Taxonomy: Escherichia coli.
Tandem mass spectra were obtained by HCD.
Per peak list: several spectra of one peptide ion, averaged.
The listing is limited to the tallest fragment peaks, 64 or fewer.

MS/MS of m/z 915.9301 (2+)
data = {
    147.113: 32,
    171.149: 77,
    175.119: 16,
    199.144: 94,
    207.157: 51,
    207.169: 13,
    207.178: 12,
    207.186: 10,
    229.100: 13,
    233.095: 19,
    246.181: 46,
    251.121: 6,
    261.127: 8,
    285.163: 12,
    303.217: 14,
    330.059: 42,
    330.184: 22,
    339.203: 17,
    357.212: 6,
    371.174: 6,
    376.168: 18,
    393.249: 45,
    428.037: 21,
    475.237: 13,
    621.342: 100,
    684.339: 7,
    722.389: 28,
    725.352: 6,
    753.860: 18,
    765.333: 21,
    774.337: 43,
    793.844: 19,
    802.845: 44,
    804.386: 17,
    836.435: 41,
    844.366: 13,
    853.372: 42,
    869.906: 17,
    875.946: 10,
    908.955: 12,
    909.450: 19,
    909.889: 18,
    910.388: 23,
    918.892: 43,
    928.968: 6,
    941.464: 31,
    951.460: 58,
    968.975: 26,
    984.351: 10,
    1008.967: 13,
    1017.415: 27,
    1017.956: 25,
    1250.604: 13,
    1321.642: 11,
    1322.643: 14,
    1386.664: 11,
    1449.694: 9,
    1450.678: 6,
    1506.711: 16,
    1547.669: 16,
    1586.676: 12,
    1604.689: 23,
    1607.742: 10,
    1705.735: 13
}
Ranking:
1. VVMT[Phospho]GPSKDNTPMFVK, 0.80
2. VVMTGPS[Phospho]KDNTPMFVK, 0.20
The fragments leave the site open.
Protein match: Glyceraldehyde-3-phosphate dehydrogenase A (gapA, P0A9B2) | Position in protein: 117-132 | Protein's organism: Escherichia coli
Fragment ions, assuming the first:
* 147.113 = y1+
* 171.149 = a2+
* 199.144 = b2+
* 246.181 = y2+
* 330.184 = b3+
* 376.168 = int. PMF
* 393.249 = y3+
* 475.237 = int. PMFV
* 621.342 = y5+
* 722.389 = y6+
* 836.435 = y7+
* 951.460 = y8+